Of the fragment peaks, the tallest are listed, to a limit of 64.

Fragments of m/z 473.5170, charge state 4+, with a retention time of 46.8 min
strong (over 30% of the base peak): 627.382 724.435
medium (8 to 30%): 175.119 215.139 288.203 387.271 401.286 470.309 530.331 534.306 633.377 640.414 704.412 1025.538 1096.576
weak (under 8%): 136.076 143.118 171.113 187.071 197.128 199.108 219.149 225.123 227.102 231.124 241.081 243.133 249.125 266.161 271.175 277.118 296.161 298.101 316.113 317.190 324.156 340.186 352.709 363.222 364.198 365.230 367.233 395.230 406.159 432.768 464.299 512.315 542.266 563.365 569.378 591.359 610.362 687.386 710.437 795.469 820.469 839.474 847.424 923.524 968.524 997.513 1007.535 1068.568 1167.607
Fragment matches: 175.119 -> y(1), 288.203 -> y(2), 401.286 -> y(3), 530.331 -> y(4), 627.382 -> y(5), 724.435 -> y(6), 795.469 -> y(7), 923.524 -> y(9), 266.161 -> b(2), 365.230 -> b(3), 464.299 -> b(4), 563.365 -> b(5), 710.437 -> b(6), 839.474 -> b(7), 968.524 -> b(8), 1025.538 -> b(9), 1096.576 -> b(10), 1167.607 -> b(11), 271.175 -> y(2)-NH3, 512.315 -> y(4)-H2O, 610.362 -> y(5)-NH3, 1007.535 -> b(9)-H2O, 187.071 -> internal-EG, 199.108 -> internal-PE-CO, 215.139 -> internal-EL-CO, 225.123 -> internal-EL-H2O, 227.102 -> internal-PE, 243.133 -> internal-EL, 249.125 -> internal-FE-CO, 277.118 -> internal-FE, 298.101 -> internal-EEG-H2O, 316.113 -> internal-EEG, 324.156 -> internal-PPE, 340.186 -> internal-PEL, 406.159 -> internal-FEE
Top candidate: KHVVVFEEGAAPPELLR
Estimated confidence: firm
PTMs: none
Molecular formula: C87H139N23O24
Protein: Uncharacterized protein (SMACR_00179, A0A8S9A734)

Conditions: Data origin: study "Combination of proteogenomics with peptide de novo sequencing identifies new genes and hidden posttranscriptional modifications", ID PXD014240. Sample from Sordaria macrospora. The sample: strain: R19027 (wild type); genotype: wild type; genome: PRJNA391581; material: mycelium; time: 7 days; medium: BMM liquid medium; method: trypsin digestion, pH 8. Enzyme used for proteolysis: trypsin.